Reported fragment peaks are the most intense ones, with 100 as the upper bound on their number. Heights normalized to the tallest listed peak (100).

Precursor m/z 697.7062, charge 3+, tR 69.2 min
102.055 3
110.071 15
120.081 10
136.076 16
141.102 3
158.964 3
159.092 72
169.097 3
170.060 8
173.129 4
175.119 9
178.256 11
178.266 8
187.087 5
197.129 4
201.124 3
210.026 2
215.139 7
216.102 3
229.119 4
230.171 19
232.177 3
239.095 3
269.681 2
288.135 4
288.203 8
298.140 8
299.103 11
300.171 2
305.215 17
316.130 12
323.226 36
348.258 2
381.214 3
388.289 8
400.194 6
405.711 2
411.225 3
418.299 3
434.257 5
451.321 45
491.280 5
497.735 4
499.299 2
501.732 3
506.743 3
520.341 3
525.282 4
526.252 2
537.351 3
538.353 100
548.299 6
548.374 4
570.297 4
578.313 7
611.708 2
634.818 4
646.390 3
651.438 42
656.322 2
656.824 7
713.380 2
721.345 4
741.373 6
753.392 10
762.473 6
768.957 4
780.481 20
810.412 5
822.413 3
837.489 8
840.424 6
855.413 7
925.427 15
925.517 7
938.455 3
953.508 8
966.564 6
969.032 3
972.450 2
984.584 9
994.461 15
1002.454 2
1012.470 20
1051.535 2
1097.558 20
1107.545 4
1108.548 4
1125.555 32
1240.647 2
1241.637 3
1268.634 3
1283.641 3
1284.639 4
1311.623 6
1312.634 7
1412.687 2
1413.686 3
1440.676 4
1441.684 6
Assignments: 451.321: y1 +K[+304.2071] | 538.353: y2 +S | 269.681: y2(2+) | 651.438: y3 +I | 780.481: y4 +E | 966.564: y5 +W | 400.194: b4 | 810.412: b8 | 405.711: b8(2+) | 1012.470: b10 +DS | 506.743: b10(2+) | 1125.555: b11 +L | 656.322: b12(2+) +W | 1440.676: b13 +E | 520.341: y2-H2O | 762.473: y4-H2O | 994.461: b10-H2O | 497.735: b10-H2O(2+) | 1107.545: b11-H2O | 1097.558: a11 | 1412.687: a13 | 141.102: internal PA-CO | 169.097: internal PA | 173.129: internal SL-CO | 201.124: internal SL | 229.119: internal ID | 288.135: internal WE-CO | 298.140: internal PAE | 300.171: internal LW | 316.130: internal WE | 411.225: internal PAEI | 526.252: internal PAEID | 102.055: immonium E | 159.092: immonium W | 305.215: whole tag | 1108.548: b11-H2O 13C | 1413.686: a13 13C | 1441.684: b13 13C
Likeliest peptide: GDARPAEIDSLWEISK[+304.2071]
ID confidence: almost certain, 99%
Modified residues: a TMTpro tag on K16
Precursor mass error: -0.0 ppm
Bonds covered: 8 of 15
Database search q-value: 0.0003
Protein's organism: Mus musculus
Order taken from the database: G1-R4, P5-I8, D9-S10

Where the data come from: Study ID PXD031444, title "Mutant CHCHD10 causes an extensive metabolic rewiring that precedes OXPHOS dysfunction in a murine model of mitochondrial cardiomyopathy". Source organism: Mus musculus. Sample conditions: material: heart. Proteolysis: trypsin. Spectra were recorded on Orbitrap Fusion Lumos using HCD fragmentation.